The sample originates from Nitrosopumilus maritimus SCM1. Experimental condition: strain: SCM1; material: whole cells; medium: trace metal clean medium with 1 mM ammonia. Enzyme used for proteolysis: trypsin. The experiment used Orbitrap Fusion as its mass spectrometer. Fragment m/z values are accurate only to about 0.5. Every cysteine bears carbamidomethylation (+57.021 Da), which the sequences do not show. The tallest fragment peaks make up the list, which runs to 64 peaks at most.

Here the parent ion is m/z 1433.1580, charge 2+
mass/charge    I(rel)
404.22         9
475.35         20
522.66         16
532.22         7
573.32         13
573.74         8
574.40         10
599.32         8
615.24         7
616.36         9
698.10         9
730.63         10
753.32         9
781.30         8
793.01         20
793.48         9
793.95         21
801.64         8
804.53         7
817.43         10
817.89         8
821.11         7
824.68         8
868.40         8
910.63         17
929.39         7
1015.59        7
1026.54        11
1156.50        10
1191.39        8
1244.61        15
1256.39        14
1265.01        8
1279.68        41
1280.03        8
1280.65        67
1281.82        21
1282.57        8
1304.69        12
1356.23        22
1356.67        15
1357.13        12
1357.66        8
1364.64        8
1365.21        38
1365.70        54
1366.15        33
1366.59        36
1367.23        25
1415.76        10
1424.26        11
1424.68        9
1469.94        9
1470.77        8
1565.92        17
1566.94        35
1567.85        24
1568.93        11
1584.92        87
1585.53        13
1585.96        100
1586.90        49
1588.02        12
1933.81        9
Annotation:
mz,ion
404.22,y4
475.35,y5 +A
730.63,y8 +GVV
817.43,y9 +S
599.32,b6
698.10,b7 +V
1256.39,b13
1933.81,b20
1279.68,y27-H2O(2+)
781.30,b8-H2O
868.40,b9-H2O
1026.54,b11-H2O
1424.26,precursor-H2O(2+)
Assignment: DSSAHTVTSGTPDEGSSGIFDSGVVAAGEK
Probability correct: 0.90
Molecular formula: C118H185N33O50; Monoisotopic mass: 2864.2948 Da; Bond coverage: 8 of 29; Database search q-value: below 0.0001; Species: Nitrosopumilus maritimus; Stretches of unproven order: D1-T6, T8-D13, E14-F20, G23-V25, A27-K30